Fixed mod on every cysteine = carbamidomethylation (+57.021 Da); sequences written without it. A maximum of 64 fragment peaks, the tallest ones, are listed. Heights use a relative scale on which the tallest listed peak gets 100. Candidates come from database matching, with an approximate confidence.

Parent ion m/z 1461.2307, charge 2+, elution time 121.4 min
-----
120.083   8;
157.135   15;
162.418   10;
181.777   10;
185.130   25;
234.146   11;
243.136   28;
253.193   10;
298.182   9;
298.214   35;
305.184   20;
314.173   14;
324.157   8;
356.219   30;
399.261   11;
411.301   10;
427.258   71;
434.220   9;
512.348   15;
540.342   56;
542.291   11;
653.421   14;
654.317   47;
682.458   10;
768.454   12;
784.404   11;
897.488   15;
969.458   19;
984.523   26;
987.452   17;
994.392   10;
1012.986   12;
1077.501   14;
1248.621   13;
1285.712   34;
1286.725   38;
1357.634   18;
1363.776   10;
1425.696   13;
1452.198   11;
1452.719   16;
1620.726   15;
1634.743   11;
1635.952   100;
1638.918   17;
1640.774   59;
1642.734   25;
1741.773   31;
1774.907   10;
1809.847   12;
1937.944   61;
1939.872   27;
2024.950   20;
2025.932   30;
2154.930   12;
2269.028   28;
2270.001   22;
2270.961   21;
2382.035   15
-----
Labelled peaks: 157.135: a2; 185.130: b2; 234.146: y2; 243.136: internal LE; 298.214: b3; 305.184: y3; 356.219: internal LLE; 399.261: a4; 427.258: b4; 434.220: y4; 512.348: a5; 540.342: b5; 653.421: b6; 654.317: y6; 768.454: b7; 897.488: b8; 969.458: y18++; 984.523: b9; 1012.986: y19++; 1077.501: y20++; 1357.634: y12; 1425.696: y26++; 1452.198: parent-H2O++; 1452.719: parent-NH3++; 1640.774: y15; 1741.773: y16; 1937.944: y18; 2024.950: y19; 2269.028: y21
Sequence: ALLELLDESPVTPGETRPAYDGYEASK
Reliability: firm, 99%
Lower-ranked matches: nothing close
PTMs: none
Calculated monoisotopic mass: 2920.4342 Da
Mass error: +4.3 ppm
Explained intensity: 57%
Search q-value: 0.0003
Source protein: Lipid-binding protein (LSP1, Q59KV8)
Protein positions: 222-248
Observed mass: 2920.447 Da

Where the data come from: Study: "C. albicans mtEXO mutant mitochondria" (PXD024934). The sample under study is from Candida albicans. The sample: material: isolated mitochondria; extract: FASP trypsin digest. Protein digestion was performed with trypsin. Run on LTQ Orbitrap Elite, fragmented with HCD.